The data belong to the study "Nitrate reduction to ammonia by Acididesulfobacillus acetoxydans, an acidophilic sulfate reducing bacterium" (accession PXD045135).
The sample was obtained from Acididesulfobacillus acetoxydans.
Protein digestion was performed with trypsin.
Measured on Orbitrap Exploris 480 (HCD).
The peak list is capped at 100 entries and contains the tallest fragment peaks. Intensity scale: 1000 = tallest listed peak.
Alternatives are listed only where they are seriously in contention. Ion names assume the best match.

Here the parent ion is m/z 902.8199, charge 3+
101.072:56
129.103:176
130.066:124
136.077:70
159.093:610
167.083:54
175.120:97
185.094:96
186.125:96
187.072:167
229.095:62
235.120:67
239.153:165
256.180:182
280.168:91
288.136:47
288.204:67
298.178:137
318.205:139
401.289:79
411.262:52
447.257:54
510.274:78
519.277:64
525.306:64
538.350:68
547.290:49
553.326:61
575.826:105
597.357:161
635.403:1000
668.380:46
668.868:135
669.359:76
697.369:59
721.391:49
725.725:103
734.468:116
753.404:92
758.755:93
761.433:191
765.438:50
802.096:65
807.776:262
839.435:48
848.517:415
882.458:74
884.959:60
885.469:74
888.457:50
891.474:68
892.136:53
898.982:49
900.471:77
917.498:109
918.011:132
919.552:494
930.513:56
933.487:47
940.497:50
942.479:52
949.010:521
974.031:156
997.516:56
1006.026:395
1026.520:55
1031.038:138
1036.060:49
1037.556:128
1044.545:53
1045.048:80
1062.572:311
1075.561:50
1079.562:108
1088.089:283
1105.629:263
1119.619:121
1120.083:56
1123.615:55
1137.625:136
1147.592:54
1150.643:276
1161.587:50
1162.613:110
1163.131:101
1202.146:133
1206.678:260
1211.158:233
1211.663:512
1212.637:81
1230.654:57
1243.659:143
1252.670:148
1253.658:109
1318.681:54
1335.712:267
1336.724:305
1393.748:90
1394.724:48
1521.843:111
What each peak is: 129.103 y1-H2O | 136.077 immonium Y | 187.072 b2 | 761.433 y13++ | 807.776 y21+++ | 891.474 y15-H2O++ | 900.471 y15++ | 940.497 y16-NH3++ | 949.010 y16++ | 997.516 y17-NH3++ | 1006.026 y17++ | 1062.572 y18++ | 1079.562 b20-H2O++ | 1162.613 y20++ | 1202.146 y21-H2O++ | 1211.158 y21++ | 1211.663 y21++ isotope | 1521.843 y13
Top candidate: EGVPSIINPYDAHALEEAIRLRDK (prob. 0.90)
Modifications: none; Elemental formula: C119H192N34O38; Intensity explained: 26%; Backbone bonds with an ion: 8 of 23; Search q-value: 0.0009; Source protein: Electron transfer flavoprotein small subunit (DEACI_2541, A0A8S0WZA0); Residues: 28-51; Organism: Acididesulfobacillus acetoxydans; Precursor neutral mass: 2705.438 Da; Order taken from the database: E1-G2, S5-I6, Y10-D11, A12-K24
Probable co-eluting peptide: VRPPFPAQSGLWGKPTNINNVETWANVPHILR (4+), giving 175.120 y1 | 256.180 b2 | 288.204 y2 | 401.289 y3 | 538.350 y4 | 597.357 b5 | 635.403 y5 | 734.468 y6 | 848.517 y7 | 919.552 y8 | 1037.556 b10 | 1105.629 y9 | 1150.643 b11 | 1206.678 y10 | 1336.724 b12 | 1393.748 b13